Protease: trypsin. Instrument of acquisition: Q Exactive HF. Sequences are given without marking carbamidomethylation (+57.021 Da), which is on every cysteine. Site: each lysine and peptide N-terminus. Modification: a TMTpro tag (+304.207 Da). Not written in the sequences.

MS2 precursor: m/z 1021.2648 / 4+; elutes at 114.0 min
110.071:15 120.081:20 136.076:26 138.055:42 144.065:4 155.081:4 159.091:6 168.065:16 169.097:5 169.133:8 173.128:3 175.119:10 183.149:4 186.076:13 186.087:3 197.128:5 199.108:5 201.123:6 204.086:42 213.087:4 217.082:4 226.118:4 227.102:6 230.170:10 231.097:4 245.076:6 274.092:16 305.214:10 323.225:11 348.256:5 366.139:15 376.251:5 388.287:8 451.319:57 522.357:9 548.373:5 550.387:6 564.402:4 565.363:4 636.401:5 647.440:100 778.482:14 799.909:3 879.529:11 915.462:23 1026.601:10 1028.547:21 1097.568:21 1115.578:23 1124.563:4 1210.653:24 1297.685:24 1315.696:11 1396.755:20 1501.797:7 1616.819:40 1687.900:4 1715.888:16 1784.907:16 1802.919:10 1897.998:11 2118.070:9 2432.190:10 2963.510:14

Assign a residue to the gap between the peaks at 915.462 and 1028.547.
They sit 113.085 apart, and that matches leucine or isoleucine (L/I) (residue mass 113.084).

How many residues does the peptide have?
31 residues in total.

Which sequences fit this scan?
ASWHELSISVSDVSLSDEGQYTCSLFTMPVK (secure)

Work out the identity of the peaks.
ion	m/z
y1	451.319
y2	550.387
y3	647.440
y4	778.482
y5	879.529
y6	1026.601
b1	376.251
b5	915.462
b6	1028.547
b7	1115.578
b9	1315.696
b11	1501.797
b12	1616.819
b13	1715.888
b14	1802.919
b17	2118.070
b20	2432.190
b7-18	1097.568
b8-18	1210.653
b9-18	1297.685
b10-18	1396.755
b12-18^2	799.909
b14-18	1784.907
b15-18	1897.998
a1	348.256
a13	1687.900
int. PV-28	169.133
int. LS-28	173.128
int. GQ	186.087
int. PV	197.128
int. LS	201.123
int. DE-28	217.082
int. DE	245.076
imm. H	110.071
imm. F	120.081
imm. Y	136.076
imm. W	159.091
tag ion	305.214

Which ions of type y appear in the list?
y1, y2, y3, y4, y5 and y6.